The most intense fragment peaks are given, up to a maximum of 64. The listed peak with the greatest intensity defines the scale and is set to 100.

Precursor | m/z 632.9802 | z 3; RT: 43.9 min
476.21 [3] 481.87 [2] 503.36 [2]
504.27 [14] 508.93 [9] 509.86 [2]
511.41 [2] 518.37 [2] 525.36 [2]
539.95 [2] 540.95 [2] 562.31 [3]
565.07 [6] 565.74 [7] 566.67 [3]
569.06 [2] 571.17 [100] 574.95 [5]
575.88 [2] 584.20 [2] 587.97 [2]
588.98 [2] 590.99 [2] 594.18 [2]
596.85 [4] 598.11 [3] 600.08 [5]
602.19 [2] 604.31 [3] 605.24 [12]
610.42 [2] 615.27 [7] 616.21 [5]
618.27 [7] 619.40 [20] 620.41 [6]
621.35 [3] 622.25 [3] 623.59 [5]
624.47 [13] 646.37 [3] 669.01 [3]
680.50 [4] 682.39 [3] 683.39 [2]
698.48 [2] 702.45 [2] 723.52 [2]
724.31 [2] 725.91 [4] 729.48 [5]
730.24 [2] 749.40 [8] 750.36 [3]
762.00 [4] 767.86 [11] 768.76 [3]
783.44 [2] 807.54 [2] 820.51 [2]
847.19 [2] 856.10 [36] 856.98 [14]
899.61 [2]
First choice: VSPDGGHLLSNAMDNTLR
How sure: 99%
PTMs: none | Formula: C78H129N25O28S | Error: +1.5 ppm | Intensity explained: 42% | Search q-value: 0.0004 | Protein match: Uncharacterized protein (CHLRE_06g255400v5, A0A2K3DMA3) | Position in protein: 247-264 | Taxon: Chlamydomonas reinhardtii
Peak identities: {"y4": 503.36, "y5": 618.27, "y6": 749.40, "y11++": 624.47, "y16++": 856.10, "y16+++": 571.17, "y6 iso1": 750.36}

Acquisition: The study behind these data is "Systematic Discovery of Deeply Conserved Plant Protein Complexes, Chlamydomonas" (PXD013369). Taxonomy: Chlamydomonas reinhardtii. Experimental condition: run type: fraction series; material: whole cells; fraction: 50. Cleavage enzyme: trypsin. Fragmentation mode: CID. Fragment m/z values are accurate only to about 0.5.